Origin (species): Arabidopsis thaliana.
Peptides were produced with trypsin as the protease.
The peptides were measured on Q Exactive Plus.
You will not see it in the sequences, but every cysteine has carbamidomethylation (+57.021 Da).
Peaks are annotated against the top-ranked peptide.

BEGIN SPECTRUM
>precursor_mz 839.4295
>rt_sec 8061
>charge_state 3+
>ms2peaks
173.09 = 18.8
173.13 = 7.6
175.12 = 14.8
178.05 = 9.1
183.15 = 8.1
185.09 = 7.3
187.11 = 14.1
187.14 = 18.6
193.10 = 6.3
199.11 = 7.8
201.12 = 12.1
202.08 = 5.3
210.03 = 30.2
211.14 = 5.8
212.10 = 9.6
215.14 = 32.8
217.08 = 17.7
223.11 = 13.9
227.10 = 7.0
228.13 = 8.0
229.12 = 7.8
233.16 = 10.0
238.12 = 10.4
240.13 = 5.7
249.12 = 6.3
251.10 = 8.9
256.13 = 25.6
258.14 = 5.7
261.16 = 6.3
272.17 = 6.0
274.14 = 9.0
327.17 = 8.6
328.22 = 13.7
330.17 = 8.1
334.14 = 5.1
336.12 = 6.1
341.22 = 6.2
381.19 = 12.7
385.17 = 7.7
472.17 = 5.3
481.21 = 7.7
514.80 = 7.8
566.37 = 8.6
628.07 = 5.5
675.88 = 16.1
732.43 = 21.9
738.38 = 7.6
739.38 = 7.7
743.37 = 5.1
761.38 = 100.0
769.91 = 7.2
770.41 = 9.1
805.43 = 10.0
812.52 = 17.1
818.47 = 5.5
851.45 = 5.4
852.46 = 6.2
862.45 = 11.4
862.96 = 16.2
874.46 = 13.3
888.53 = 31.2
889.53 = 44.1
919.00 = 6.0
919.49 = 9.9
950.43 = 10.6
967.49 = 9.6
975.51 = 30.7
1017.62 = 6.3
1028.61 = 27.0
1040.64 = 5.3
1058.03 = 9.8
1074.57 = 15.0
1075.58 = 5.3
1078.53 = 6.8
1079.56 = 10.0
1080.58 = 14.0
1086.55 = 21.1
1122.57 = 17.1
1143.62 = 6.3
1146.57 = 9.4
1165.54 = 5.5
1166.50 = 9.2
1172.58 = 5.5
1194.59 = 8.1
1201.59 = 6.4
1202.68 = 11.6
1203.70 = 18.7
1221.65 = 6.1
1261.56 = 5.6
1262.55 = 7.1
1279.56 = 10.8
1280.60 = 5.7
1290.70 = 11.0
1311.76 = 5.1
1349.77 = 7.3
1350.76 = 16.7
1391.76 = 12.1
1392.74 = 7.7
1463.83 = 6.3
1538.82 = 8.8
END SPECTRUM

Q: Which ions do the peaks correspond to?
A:
  173.09 b2
  175.12 y1
  256.13 b3-H2O
  272.17 y5-H2O 2+
  274.14 b3
  327.17 b4-H2O
  336.12 internal GYD
  514.80 y9 2+
  769.91 y13 2+
  770.41 y13 2+ iso1
  805.43 y14 2+
  818.47 y7
  862.45 y15 2+
  862.96 y15 2+ iso1
  919.00 y16 2+
  919.49 y16 2+ iso1
  967.49 y17-H2O 2+
  1028.61 y9
  1058.03 y18 2+
  1078.53 b20 2+
  1086.55 y19 2+
  1143.62 y10
  1172.58 y21 2+
  1290.70 y11
  1391.76 y12
  1538.82 y13

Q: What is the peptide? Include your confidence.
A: ATTAGYDLNAFTFDPIKESIVSR [high]

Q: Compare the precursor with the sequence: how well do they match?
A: Expected m/z 839.4271; deviation +2.9 ppm.

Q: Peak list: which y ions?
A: y1, y7, y9, y10, y11, y12, y13, y14, y15, y16, y18, y19 and y21.

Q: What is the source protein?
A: Thiamine thiazole synthase, chloroplastic (THI1, Q38814), residues 46 to 68.